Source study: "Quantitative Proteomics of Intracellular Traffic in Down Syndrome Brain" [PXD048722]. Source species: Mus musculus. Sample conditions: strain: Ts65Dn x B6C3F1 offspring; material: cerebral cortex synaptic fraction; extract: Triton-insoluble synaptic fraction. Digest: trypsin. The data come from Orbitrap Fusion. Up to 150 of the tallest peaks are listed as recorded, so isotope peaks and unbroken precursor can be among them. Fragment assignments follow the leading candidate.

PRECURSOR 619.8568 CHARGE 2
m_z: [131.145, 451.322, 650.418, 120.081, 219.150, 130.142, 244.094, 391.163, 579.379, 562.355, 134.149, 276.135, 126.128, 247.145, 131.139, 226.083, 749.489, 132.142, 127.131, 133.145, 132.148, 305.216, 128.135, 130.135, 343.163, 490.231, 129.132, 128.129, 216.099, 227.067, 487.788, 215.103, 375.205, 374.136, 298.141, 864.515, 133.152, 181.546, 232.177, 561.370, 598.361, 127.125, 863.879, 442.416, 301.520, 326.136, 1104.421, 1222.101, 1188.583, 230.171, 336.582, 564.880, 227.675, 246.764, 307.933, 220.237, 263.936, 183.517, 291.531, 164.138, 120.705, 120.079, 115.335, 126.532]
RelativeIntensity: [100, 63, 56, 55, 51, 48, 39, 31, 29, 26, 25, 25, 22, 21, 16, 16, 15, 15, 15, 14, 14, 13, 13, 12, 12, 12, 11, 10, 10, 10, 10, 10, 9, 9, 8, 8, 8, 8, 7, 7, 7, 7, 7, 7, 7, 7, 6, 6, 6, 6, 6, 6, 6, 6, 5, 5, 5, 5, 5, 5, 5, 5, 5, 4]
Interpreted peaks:
y1 451.322
y2 579.379
y3 650.418
y4 749.489
y5 864.515
b2 247.145
b3 375.205
b4 490.231
y2-H2O 561.370
y2-NH3 562.355
y6-H2O 2+ 487.788
a2 219.150
int DV 215.103
int QD-CO 216.099
int QD 244.094
int FQ 276.135
int QDV 343.163
int FQD 391.163
imm F 120.081
whole tag 305.216
reporter 126.128
reporter 127.125
reporter 127.131
reporter 128.129
reporter 128.135
reporter 129.132
reporter 130.135
reporter 130.142
reporter 131.139
reporter 131.145
reporter 132.142
reporter 132.148
reporter 133.145
reporter 133.152
reporter 134.149
Call: VFQDVAQK(+304.21), probability 0.99
Mods: a TMTpro tag on K8 | Matched intensity: 81% | Backbone bonds with an ion: 6 of 7 | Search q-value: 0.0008 | Precursor neutral mass: 1237.699 Da | Order taken from the database: V1-F2